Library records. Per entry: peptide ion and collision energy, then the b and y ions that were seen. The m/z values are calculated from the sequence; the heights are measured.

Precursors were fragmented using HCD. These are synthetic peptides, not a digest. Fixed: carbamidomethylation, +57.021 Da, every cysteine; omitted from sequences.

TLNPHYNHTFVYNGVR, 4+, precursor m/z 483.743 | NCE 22
166.108   1 "y3^2"
175.119   4 "y1"
215.139   28 "b2"
223.130   4 "y4^2"
274.187   3 "y2"
282.150   2 "b5^2"
304.661   10 "y5^2"
329.182   4 "b3"
331.209   26 "y3"
354.195   2 "y6^2"
360.174   7 "b9^3"
409.196   18 "b10^3"
426.235   2 "b4"
427.730   2 "y7^2"
442.219   11 "b11^3"
445.252   46 "y4"
478.253   8 "y8^2"
489.233   11 "b8^2"
496.574   2 "b12^3"
502.913   38 "y12^3"
534.588   4 "b13^3"
535.264   27 "y13^3"
539.757   14 "b9^2"
553.595   1 "b14^3"
573.278   100 "y14^3"
603.804   1 "y10^2"
608.315   44 "y5"
610.973   45 "y15^3"
613.291   27 "b10^2"
662.825   48 "b11^2"
685.336   5 "y11^2"
707.383   20 "y6"
744.357   9 "b12^2"
753.865   4 "y12^2"
801.378   1 "b13^2"
802.392   6 "y13^2"
829.889   1 "b14^2"
854.452   8 "y7"
955.500   1 "y8"

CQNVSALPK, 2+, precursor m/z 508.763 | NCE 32
147.113   27 "y1"
244.166   100 "y2"
289.096   23 "b2"
357.250   9 "y3"
403.139   12 "b3"
428.287   5 "y4"
502.208   9 "b4"
515.319   30 "y5"
614.387   12 "y6"
660.277   5 "b6"
728.430   40 "y7"
773.361   4 "b7"
856.489   4 "y8"

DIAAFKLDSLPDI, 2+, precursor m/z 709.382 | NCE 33
132.102   3 "y1"
229.118   23 "b2"
247.129   11 "y2"
300.155   22 "b3"
344.182   100 "y3"
371.193   16 "b4"
457.266   2 "y4"
518.261   5 "b5"
646.356   5 "b6"
759.440   6 "b7"
874.467   6 "b8"
900.504   3 "y8"
961.499   8 "b9"
1047.572   5 "y9"
1074.583   8 "b10"
1118.609   3 "y10"
1189.646   3 "y11"
1286.663   2 "b12"

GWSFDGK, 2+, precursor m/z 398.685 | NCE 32
147.113   15 "y1"
204.134   87 "y2"
244.108   40 "b2"
319.161   63 "y3"
331.140   1 "b3"
466.230   19 "y4"
553.262   100 "y5"

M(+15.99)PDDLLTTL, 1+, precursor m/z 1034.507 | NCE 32
233.150   5 "y2"
245.095   15 "b2"
334.197   2 "y3"
360.122   12 "b3"
447.281   1 "y4"
475.149   82 "b4"
588.233   100 "b5"
701.317   38 "b6"
802.365   8 "b7"
887.472   1 "y8"
903.413   2 "b8"

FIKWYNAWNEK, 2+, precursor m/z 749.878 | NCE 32
147.113   12 "y1"
261.160   16 "b2"
276.155   10 "y2"
389.255   7 "b3"
390.198   30 "y3"
575.334   25 "b4"
576.278   22 "y4"
619.801   74 "y9^2"
647.315   18 "y5"
676.343   6 "y10^2"
738.397   2 "b5"
761.358   33 "y6"
852.440   2 "b6"
923.477   3 "b7"
924.421   72 "y7"
1110.500   100 "y8"
1223.600   3 "b9"
1238.595   42 "y9"
1351.679   2 "y10"
1352.642   1 "b10"

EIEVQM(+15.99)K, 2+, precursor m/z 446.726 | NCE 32
147.113   68 "y1"
243.134   26 "b2"
294.148   92 "y2"
422.207   39 "y3"
521.275   65 "y4"
650.318   100 "y5"

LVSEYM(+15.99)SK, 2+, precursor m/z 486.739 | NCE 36
147.113   17 "y1"
213.160   50 "b2"
234.145   55 "y2"
272.625   2 "y4^2"
300.192   3 "b3"
381.180   51 "y3"
544.244   54 "y4"
673.286   12 "y5"
760.318   100 "y6"
859.387   15 "y7"

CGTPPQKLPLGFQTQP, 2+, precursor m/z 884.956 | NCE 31
116.071   4 "y1"
218.059   19 "b2"
244.129   7 "y2"
319.107   100 "b3"
345.177   7 "y3"
473.235   6 "y4"
575.308   5 "b11^2"
641.271   7 "b6"
648.842   21 "b12^2"
712.871   20 "b13^2"
725.906   30 "y13^2"
763.395   19 "b14^2"
769.366   19 "b7"
827.424   6 "b15^2"
882.450   58 "b8"
887.462   19 "y8"
1092.587   28 "b10"
1149.609   16 "b11"
1296.677   30 "b12"
1424.735   19 "b13"
1525.783   5 "b14"

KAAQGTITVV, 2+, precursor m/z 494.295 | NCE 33
118.086   69 "y1"
200.139   1 "b2"
217.155   49 "y2"
271.176   5 "b3"
279.156   9 "b6^2"
318.202   2 "y3"
386.222   26 "b8^2"
399.235   10 "b4"
435.756   1 "b9^2"
456.257   7 "b5"
557.304   68 "b6"
670.388   56 "b7"
717.414   1 "y7"
771.436   100 "b8"
870.504   31 "b9"